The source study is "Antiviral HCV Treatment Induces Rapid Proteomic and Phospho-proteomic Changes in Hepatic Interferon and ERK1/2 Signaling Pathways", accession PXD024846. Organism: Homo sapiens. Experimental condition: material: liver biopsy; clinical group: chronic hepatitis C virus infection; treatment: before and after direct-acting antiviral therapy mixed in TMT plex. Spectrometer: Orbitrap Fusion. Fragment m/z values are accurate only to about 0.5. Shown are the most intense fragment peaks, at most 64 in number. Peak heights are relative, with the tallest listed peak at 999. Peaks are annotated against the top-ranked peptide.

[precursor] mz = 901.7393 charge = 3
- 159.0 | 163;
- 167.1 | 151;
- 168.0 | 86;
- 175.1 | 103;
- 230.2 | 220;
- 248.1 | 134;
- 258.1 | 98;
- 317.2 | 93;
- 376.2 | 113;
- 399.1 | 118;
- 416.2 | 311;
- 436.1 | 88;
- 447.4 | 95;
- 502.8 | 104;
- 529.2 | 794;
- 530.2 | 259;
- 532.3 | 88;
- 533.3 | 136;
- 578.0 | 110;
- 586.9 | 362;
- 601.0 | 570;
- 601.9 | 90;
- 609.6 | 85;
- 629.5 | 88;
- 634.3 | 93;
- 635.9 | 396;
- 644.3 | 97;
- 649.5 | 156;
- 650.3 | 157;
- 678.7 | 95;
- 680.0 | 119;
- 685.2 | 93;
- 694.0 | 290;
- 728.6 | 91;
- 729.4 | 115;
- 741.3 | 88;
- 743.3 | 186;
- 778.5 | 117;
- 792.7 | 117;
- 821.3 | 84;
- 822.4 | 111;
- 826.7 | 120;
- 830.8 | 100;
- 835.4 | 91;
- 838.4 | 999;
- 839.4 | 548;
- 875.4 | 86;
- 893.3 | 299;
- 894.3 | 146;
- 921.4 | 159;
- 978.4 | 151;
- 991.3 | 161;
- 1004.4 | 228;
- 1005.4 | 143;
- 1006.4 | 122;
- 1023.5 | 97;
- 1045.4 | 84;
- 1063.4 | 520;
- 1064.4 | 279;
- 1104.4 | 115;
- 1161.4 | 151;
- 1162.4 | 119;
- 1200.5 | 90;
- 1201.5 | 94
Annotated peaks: 175.1 = y1 | 416.2 = y4 | 529.2 = y5 | 644.3 = y6 | 741.3 = y7 | 838.4 = y8 | 317.2 = b1 | 991.3 = b7 | 1104.4 = b8 | 1161.4 = b9 | 399.1 = y4-NH3 | 921.4 = y9-H3PO4 | 533.3 = b3-H3PO4 | 634.3 = b4-H3PO4 | 893.3 = b7-H3PO4 | 1063.4 = b9-H3PO4 | 1200.5 = b10-H3PO4 | 601.0 = b10-H3PO4++ | 694.0 = b11-H3PO4++ | 436.1 = a2 | 743.3 = b12-H3PO4++ or b11++ | 159.0 = immonium W | 530.2 = y5 isotope | 839.4 = y8 isotope | 894.3 = b7-H3PO4 isotope | 1064.4 = b9-H3PO4 isotope | 1162.4 = b9 isotope
First choice: (tmt)-SFS(ph)TGSDLGHWVTT(ph)PPDIPGSR
Probability correct: 0.60
Other contenders: (tmt)-SFSTGS(ph)DLGHWVTT(ph)PPDIPGSR - 0.15; (tmt)-SFST(ph)GSDLGHWVTT(ph)PPDIPGSR - 0.10; (tmt)-S(ph)FSTGSDLGHWVTT(ph)PPDIPGSR - 0.10
The site of the modification is ambiguous.
Species: Homo sapiens
Observed mass: 2702.196 Da